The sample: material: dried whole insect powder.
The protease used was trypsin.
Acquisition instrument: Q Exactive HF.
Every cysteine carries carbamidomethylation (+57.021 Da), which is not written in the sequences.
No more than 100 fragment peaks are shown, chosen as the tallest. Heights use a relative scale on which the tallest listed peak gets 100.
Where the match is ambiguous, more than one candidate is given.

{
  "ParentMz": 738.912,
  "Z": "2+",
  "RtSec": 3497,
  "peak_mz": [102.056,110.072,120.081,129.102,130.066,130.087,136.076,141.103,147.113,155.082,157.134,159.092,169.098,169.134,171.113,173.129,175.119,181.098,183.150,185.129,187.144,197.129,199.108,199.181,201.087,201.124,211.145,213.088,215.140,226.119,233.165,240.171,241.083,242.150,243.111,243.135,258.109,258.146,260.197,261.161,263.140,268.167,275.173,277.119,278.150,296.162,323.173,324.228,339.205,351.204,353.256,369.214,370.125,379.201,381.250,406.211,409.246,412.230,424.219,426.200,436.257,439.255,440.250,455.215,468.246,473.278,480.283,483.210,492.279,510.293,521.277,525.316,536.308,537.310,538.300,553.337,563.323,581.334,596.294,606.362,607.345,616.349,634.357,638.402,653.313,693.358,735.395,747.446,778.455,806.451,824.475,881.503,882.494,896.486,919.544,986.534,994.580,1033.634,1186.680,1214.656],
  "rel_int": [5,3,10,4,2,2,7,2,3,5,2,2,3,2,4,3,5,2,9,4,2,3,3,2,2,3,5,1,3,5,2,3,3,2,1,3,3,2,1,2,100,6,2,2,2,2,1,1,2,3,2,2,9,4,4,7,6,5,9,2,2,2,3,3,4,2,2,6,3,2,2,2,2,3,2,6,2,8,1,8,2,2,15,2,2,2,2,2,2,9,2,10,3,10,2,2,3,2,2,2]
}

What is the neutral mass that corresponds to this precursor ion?
It comes to 1475.809 Da, via (m/z − 1.00728) × 2.

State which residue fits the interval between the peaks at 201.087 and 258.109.
gap=57.022; residue=glycine (G); residue mass=57.021

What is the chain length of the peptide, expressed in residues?
15 residues long.

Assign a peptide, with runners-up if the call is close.
AEGPILPGAPTPIPF
Est. probability: 99%
Other candidates: nothing close

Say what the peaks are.
  102.056 Imm-E
  120.081 Imm-F
  201.087 b2
  226.119 PGA internal
  258.109 b3
  263.140 y2
  268.167 GPI internal
  278.150 PTP-H2O internal
  296.162 PTP internal
  323.173 PGAP internal
  324.228 PIL internal
  339.205 LPGA internal
  381.250 GPIL internal
  409.246 PTPI internal
  424.219 PGAPT internal
  440.250 a5
  468.246 b5
  473.278 y4
  521.277 PGAPTP internal
  553.337 a6
  563.323 b6-H2O
  581.334 b6
  735.395 b8
  806.451 b9
  896.486 y9
  986.534 b11-H2O